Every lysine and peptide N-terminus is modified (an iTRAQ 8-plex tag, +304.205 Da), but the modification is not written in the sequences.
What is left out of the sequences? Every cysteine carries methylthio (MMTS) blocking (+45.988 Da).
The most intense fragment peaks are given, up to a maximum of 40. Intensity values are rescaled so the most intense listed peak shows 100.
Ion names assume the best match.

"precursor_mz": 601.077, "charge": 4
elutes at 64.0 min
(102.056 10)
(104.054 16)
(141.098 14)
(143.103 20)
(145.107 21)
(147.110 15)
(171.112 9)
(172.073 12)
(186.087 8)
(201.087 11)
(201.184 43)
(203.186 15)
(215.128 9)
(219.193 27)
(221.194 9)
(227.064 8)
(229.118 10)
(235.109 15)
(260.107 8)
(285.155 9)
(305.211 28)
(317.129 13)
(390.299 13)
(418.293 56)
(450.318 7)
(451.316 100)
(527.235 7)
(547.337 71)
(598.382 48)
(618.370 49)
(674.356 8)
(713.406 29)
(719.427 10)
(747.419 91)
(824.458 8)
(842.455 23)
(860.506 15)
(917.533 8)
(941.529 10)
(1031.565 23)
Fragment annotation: immonium E at 102.056, immonium M at 104.054, internal LG at 171.112, internal GN at 172.073, internal QG at 186.087, internal EA at 201.087, internal VE at 229.118, internal MQ at 260.107, internal LGN at 285.155, tag ion at 305.211, internal MQG at 317.129, a1+ at 390.299, b1+ at 418.293, y1+ at 451.316, b2+ at 547.337, y2+ at 598.382, b3+ at 618.370, y3+ at 713.406, a4+ at 719.427, b4+ at 747.419, y4-H2O+ at 824.458, y4+ at 842.455, b5+ at 860.506, b6+ at 917.533, y5+ at 941.529, b7+ at 1031.565
Possible identities: {"LEAELGNMQGLVEDFK": 0.99}
Modified residues: only the fixed ones | Formula: C92[13C]14H173N25[15N]2O33S | Backbone bonds with an ion: 12 of 15 | Protein's organism: Homo sapiens | Residues whose order the peaks leave open: M8-L11

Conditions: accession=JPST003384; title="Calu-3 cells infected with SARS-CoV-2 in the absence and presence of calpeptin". Organism: Homo sapiens. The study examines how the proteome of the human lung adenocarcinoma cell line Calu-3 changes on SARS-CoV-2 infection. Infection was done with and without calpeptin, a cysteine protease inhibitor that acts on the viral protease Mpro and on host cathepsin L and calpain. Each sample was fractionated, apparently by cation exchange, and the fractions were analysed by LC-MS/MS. Conditions of this sample: strain: Calu-3; material: cells. The sample was digested using trypsin. Spectra from TripleTOF 5600.